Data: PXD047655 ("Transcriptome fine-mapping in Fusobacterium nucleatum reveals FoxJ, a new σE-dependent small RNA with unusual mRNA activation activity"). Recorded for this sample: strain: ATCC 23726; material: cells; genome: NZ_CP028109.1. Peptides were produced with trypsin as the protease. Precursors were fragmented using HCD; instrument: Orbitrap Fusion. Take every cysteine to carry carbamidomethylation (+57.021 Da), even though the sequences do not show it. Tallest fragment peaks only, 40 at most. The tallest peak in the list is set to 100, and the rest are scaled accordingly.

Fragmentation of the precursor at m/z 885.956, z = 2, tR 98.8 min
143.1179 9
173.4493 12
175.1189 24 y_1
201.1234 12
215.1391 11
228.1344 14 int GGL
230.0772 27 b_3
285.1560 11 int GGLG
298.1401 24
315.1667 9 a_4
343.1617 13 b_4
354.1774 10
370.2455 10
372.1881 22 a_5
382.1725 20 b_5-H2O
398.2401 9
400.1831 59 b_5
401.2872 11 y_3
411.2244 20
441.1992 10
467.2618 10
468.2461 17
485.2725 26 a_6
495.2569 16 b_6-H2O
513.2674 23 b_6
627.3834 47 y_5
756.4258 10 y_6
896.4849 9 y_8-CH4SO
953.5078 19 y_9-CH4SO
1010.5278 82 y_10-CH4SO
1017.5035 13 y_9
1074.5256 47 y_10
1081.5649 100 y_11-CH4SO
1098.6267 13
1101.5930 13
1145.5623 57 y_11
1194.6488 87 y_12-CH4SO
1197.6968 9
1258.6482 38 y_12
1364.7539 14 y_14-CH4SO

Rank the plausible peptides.
DGGLGIIAGGGM[Oxidation]EPELLR [0.99]